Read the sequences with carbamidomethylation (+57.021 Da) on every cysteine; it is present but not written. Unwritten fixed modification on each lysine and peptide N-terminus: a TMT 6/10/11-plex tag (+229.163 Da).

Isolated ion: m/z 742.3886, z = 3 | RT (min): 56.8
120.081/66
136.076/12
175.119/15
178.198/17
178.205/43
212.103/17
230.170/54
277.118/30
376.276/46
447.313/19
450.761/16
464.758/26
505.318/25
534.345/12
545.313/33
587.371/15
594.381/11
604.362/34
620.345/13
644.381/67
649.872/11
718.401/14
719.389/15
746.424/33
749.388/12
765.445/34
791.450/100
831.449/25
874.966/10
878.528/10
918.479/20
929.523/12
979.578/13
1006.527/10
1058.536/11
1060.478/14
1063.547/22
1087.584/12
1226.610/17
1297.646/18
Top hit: ESVVFHAYGGSLEDEK - 0.99
Chemical formula: C94[13C]8H155N21[15N]2O32 | Cleavages seen: 11 of 15 | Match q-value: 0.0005 | Organism: Mus musculus | Measured neutral mass: 2224.144 Da | Order taken from the database: E1-V3, G10-L12
Ions assigned:
120.081 → imm. F
136.076 → imm. Y
230.170 → cleaved tag
376.276 → y1
464.758 → b6²⁺
505.318 → y2
545.313 → b3
620.345 → y3
644.381 → b4
749.388 → y4
791.450 → b5
1006.527 → y7
1063.547 → y8
1226.610 → y9
1297.646 → y10

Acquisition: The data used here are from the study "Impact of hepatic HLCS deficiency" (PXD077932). organism=Mus musculus. The sample: run type: fraction series; material: liver; genotype: Hlcs floxed; time: 24 h fasted; tmt mix: eGFP-injected control and iCre-injected Hlcs liver knockout; fraction: 14. For digestion, trypsin was used. The spectra come from Orbitrap Fusion Lumos, and fragmentation was by HCD.